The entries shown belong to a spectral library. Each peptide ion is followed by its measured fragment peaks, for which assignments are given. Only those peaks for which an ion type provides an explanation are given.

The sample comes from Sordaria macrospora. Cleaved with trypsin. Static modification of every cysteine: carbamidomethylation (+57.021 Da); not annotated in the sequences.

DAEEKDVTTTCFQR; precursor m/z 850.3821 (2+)
159.076; 8 <a2>
175.119; 8 <y1>
187.071; 17 <b2>
201.086; 1 <internal AE>
240.134; 17 <internal EK-H2O>
241.082; 3 <internal EE-H2O>
244.129; 2 <internal KD>
258.146; 3 <internal EK>
259.092; 10 <internal EE>
303.175; 2 <y2>
316.114; 19 <b3>
355.161; 4 <internal EKD-H2O>
373.172; 4 <internal EKD>
445.157; 9 <b4>
450.247; 5 <y3>
610.278; 9 <y4>
628.309; 19 <y10^2>
670.263; 7 <b6-H2O>
683.822; 4 <y11-H2O^2>
688.277; 23 <b6>
692.833; 8 <y11^2>
711.324; 14 <y5>
748.348; 4 <y12-H2O^2>
757.348; 5 <y12^2>
759.354; 5 <a7>
787.346; 12 <b7>
792.871; 16 <y13^2>
812.371; 31 <y6>
841.379; 11 <prec-H2O^2>
841.870; 9 <prec-NH3^2>
870.379; 1 <b8-H2O>
888.389; 3 <b8>
913.418; 75 <y7>
1012.487; 51 <y8>
1090.484; 2 <b10>
1110.485; 3 <y9-NH3>
1127.516; 100 <y9>
1255.609; 30 <y10>
1384.661; 10 <y11>
ID confidence: very high

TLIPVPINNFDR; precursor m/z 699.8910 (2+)
120.081; 3 <immonium F>
175.119; 8 <y1>
183.149; 5 <internal IP-CO>
187.144; 38 <a2>
197.128; 13 <b2-H2O>
211.144; 6 <internal IP>
215.139; 62 <b2>
310.211; 2 <b3-H2O>
328.222; 5 <b3>
438.222; 12 <y7^2>
665.299; 8 <y5>
778.380; 4 <y6>
858.405; 3 <y7-NH3>
875.437; 72 <y7>
974.505; 5 <y8>
1054.521; 2 <y9-NH3>
1071.556; 100 <y9>
ID confidence: very high

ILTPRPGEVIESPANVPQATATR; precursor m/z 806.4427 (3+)
169.096; 2 <internal PA>
175.119; 2 <y1>
199.180; 6 <a2>
215.139; 2 <internal LT>
226.118; 2 <internal PQ>
227.175; 6 <b2>
243.134; 2 <internal IE>
256.129; 2 <internal SPA>
283.140; 10 <internal PAN>
285.156; 5 <internal ANV>
328.223; 2 <b3>
364.192; 2 <y7-NH3^2>
370.171; 3 <internal SPAN>
372.703; 12 <y7^2>
382.209; 5 <internal PANV>
469.241; 3 <internal PQATA>
519.289; 7 <y5>
563.305; 5 <y11^2>
637.856; 1 <b12-H2O^2>
647.345; 4 <y6>
726.384; 1 <y7-H2O>
727.372; 2 <y7-NH3>
744.399; 100 <y7>
837.462; 4 <b16^2>
843.468; 7 <y8>
864.492; 6 <b8>
957.508; 14 <y9>
963.563; 14 <b9>
1028.549; 7 <y10>
1045.550; 3 <y20^2>
1076.642; 13 <b10>
1108.579; 2 <y11-NH3>
1125.600; 28 <y11>
1177.698; 2 <a11>
1205.690; 20 <b11>
1212.632; 10 <y12>
1264.723; 5 <a12>
1274.710; 6 <b12-H2O>
1292.726; 24 <b12>
1341.673; 4 <y13>
1460.813; 2 <b14>
1574.853; 5 <b15>
1645.917; 5 <a16>
1673.921; 8 <b16>
ID confidence: very high